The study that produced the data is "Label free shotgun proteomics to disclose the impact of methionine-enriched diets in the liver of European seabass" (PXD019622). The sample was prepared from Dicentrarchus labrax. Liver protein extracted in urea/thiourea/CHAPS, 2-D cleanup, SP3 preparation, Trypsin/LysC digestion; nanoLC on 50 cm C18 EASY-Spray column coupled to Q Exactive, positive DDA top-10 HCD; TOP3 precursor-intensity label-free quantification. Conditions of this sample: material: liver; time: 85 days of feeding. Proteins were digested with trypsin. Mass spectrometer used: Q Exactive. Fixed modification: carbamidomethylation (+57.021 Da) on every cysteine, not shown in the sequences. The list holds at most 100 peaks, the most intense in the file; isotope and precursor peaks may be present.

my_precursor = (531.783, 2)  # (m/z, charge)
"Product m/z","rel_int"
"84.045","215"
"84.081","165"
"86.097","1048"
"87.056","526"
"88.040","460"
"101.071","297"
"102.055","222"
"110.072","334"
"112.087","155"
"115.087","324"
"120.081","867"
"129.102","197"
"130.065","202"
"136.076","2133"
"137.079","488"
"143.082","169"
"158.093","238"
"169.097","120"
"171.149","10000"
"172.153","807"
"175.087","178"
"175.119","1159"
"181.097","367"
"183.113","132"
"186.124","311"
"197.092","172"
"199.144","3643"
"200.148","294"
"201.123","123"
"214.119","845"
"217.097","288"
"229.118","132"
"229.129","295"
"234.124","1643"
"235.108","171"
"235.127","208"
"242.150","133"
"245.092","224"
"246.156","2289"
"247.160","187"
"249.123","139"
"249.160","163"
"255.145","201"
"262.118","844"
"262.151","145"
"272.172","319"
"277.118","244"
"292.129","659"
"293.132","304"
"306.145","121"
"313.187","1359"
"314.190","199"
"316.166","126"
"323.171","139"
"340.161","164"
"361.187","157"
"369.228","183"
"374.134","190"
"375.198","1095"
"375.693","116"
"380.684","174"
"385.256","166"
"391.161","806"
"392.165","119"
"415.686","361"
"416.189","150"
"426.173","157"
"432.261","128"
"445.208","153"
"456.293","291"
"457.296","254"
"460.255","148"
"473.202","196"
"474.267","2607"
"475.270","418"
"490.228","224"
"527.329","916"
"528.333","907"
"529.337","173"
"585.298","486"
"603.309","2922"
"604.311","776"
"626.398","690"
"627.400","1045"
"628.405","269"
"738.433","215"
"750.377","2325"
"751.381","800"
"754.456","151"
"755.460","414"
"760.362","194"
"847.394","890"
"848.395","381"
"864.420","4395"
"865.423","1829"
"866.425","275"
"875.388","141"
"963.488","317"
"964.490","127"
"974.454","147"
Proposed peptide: VVNFEVEAR [0.99]
Modified residues: none | Elemental formula: C47H75N13O15 | Monoisotopic mass: 1061.5506 Da | Intensity explained: 72% | Neutral mass: 1061.551 Da | Residues the ladder does not order: none
Peak identities: 84.045: imm(E-H2O) | 87.056: imm(N) | 102.055: imm(E) | 112.087: imm(R-NH3) | 120.081: imm(F) | 158.093: y1-NH3 | 171.149: a2 | 172.153: a2 isotope | 175.119: y1 | 186.124: internal-VN-CO | 199.144: b2 | 200.148: b2 isotope | 201.123: internal-EV-CO | 214.119: internal-VN | 229.118: internal-EV | 229.129: y2-NH3 | 234.124: internal-NF-CO | 235.127: internal-NF-CO isotope | 246.156: y2 | 247.160: y2 isotope | 249.123: internal-FE-CO | 262.118: internal-NF | 277.118: internal-FE | 313.187: b3 | 314.190: b3 isotope | 361.187: internal-VNF | 375.198: y3 | 375.693: y6++ | 391.161: internal-NFE | 392.165: internal-NFE isotope | 432.261: a4 | 460.255: b4 | 474.267: y4 | 475.270: y4 isotope | 490.228: internal-VNFE | 585.298: y5-H2O | 603.309: y5 | 750.377: y6 | 751.381: y6 isotope | 847.394: y7-NH3 | 848.395: y7-NH3 isotope | 864.420: y7 | 865.423: y7 isotope | 866.425: y7 2nd isotope | 963.488: y8 | 964.490: y8 isotope
Looks chimeric with: AAYQVAALPR (2+), giving 143.082: b2 | 272.172: y2 | 306.145: b3 | 385.256: y3 | 456.293: y4 | 527.329: y5 | 604.311: b6 | 626.398: y6 | 754.456: y7